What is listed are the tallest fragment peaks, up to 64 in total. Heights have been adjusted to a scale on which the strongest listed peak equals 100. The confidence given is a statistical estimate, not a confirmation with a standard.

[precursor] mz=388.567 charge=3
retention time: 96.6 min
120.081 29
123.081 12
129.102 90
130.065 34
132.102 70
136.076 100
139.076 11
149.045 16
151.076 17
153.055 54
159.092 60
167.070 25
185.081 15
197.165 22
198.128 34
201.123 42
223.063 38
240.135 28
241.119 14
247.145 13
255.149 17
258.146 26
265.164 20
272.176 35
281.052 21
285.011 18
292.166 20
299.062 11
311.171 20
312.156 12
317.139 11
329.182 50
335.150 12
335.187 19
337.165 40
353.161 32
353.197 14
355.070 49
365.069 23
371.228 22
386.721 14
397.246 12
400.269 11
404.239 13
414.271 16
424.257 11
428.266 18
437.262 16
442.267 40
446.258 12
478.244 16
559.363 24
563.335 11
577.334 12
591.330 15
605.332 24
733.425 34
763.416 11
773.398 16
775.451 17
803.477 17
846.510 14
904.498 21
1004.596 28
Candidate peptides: {"KEALYKWLL": 0.99}
Calculated monoisotopic mass: 1162.6750 Da; Intensity explained: 37%; Cleavages seen: 6 of 8; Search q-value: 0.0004; From protein: Nuclear receptor coactivator 4 (NCOA4, Q13772); Location: 424-432; Taxon: Homo sapiens; Precursor neutral mass: 1162.679 Da; Residues the ladder does not order: K1-E2, W7-L8
Annotated peaks: 132.102 [y(1)]; 559.363 [y(4)]; 258.146 [b(2)]; 329.182 [b(3)]; 442.267 [b(4)]; 605.332 [b(5)]; 733.425 [b(6)]; 353.197 [y(5)-NH3^2]; 240.135 [b(2)-H2O]; 241.119 [b(2)-NH3]; 311.171 [b(3)-H2O]; 312.156 [b(3)-NH3]; 424.257 [b(4)-H2O]; 414.271 [a(4)]; 577.334 [a(5)]; 428.266 [KWL internal]; 478.244 [YKW internal]; 591.330 [LYKW internal]; 136.076 [Y immonium]; 159.092 [W immonium]

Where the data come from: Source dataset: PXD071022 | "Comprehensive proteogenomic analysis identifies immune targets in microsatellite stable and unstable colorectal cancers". The sample is from Homo sapiens. Conditions of this sample: material: primary tumor tissue (large intestine); clinical group: colorectal adenocarcinoma; extract: HLA class I peptides (W6/32 immunoprecipitation). Note that the peptides were measured with no protease digestion. Data were collected on Orbitrap Ascend.